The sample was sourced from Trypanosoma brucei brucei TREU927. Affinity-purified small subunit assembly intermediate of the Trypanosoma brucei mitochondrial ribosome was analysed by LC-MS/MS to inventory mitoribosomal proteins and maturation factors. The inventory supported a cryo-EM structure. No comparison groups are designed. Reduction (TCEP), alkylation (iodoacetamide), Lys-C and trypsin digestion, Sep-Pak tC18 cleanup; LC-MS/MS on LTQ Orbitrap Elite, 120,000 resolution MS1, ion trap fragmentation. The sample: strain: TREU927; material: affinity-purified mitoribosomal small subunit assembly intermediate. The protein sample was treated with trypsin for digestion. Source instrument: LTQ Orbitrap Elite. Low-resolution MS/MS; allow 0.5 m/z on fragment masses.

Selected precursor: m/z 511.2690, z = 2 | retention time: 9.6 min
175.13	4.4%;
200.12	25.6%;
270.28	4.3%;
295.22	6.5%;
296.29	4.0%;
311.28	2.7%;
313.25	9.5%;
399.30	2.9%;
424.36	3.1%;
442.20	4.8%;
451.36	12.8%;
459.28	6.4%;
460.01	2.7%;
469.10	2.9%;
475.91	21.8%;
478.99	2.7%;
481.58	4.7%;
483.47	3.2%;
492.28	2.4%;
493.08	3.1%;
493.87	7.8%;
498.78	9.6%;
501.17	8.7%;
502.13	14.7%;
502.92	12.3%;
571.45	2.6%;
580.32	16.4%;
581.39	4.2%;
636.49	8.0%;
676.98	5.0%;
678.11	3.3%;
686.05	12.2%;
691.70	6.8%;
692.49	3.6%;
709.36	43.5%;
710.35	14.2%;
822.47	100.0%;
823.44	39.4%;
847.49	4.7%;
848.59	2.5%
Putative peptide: AKLEEFER
How sure: 99%
PTMs: none; Matched intensity: 73%; Bond coverage: 6 of 7; Taxon: Trypanosoma brucei; Residues the ladder does not order: F6-E7
Fragment matches:
y1 175.13
y3 451.36
y4 580.32
y5 709.36
y6 822.47
y7(2+) 475.91
b2 200.12
b3 313.25
b4 442.20
b5 571.45
b7 847.49
b3-H2O 295.22
precursor-H2O(2+) 502.13
y4+i 581.39
y5+i 710.35
y6+i 823.44
b7+i 848.59